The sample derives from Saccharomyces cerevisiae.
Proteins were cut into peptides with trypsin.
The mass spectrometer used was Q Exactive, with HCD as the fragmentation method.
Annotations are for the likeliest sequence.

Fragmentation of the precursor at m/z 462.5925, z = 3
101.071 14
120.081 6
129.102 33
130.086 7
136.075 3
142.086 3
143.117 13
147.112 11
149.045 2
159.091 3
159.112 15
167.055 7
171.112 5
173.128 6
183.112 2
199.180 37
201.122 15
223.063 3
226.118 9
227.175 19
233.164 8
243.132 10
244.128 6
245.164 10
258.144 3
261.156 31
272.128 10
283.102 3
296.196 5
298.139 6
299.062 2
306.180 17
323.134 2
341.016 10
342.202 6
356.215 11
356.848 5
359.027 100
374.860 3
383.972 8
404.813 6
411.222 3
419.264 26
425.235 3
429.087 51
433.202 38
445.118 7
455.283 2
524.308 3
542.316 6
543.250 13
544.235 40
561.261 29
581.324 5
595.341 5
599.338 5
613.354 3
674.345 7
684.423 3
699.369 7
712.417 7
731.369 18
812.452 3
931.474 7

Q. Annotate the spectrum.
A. 147.11 is y1 +K | 261.16 is y2 +N | 433.20 is y4 +GD | 561.26 is y5 +Q | 674.35 is y6 +I | 731.37 is y7 +G | 931.47 is y9 +SL | 227.18 is b2 +LL | 356.22 is b3 +E | 455.28 is b4 +V | 542.32 is b5 +S | 712.42 is b7 +LG | 129.10 is y1-H2O | 130.09 is y1-NH3 | 244.13 is y2-NH3 | 543.25 is y5-H2O | 544.24 is y5-NH3 | 272.13 is y5-H2O^2 | 524.31 is b5-H2O | 199.18 is a2 | 684.42 is a7 | 258.14 is int(SLG) | 342.20 is int(LEV) | 101.07 is imm. Q

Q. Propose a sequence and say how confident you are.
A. LLEVSLGIQGDNK
Estimated confidence: 99%
Close rivals: none

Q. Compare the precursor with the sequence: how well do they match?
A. That is an error of -0.4 ppm, since the calculated m/z is 462.5927.

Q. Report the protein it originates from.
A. N-terminal acetyltransferase A complex subunit NAT1 (NAT1, P12945), residues 280 to 292.

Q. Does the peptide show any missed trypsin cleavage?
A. No missed cleavages.

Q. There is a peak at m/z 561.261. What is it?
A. For m/z 561.261, the assignment is y5: the last 5 residues (QGDNK), charge 1+.